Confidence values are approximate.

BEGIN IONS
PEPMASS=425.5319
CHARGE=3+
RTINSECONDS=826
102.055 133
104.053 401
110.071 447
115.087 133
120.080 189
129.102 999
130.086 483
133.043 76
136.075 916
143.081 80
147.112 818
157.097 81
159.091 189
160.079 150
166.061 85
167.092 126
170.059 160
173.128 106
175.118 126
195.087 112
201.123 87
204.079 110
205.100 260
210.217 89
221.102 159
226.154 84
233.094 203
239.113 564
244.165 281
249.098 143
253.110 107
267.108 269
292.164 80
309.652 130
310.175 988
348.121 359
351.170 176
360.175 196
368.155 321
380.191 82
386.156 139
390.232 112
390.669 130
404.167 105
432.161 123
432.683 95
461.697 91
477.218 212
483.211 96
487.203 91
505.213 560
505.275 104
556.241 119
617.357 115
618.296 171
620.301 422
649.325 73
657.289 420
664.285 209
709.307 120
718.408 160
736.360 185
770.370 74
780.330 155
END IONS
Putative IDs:
#1 THEHITMDYK: 0.99
Monoisotopic mass: 1273.5761 Da | Precursor mass error: -1.8 ppm | Explained intensity: 70% | Cleavages seen: 7 of 9 | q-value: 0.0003 | From protein: Phosphotriesterase-related protein-like (LOC116288814, A0A6P8H7Q8) | Measured neutral mass: 1273.574 Da | Termini: one end was not made by the enzyme | Order taken from the database: T1-H2, M7-D8
Peak labels: 129.102 y(1)-18, 310.175 y(2), 136.075 imm. Y, 147.112 y(1), 239.113 b(2), 505.213 b(4), 130.086 y(1)-17, 110.071 imm. H, 657.289 y(5), 104.053 imm. M, 348.121 internal TMD, 368.155 b(3), 267.108 internal HE, 205.100 internal TM-28, 477.218 a(4), 233.094 internal TM, 360.175 b(6)^2, 351.170 b(6)-18^2, 618.296 b(5), 221.102 b(2)-18, 249.098 internal HE-18, 386.156 internal HEH-18, 102.055 imm. E, 309.652 b(5)^2, 556.241 y(4), 253.110 b(4)^2, 404.167 internal HEH, 483.211 b(8)^2, 487.203 b(4)-18, 380.191 internal EHI, 292.164 y(2)-18, 770.370 y(6)

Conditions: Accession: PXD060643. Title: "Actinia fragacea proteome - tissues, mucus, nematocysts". This sample is of Actinia fragacea origin. Enzyme: trypsin. These are HCD spectra acquired on Q Exactive HF.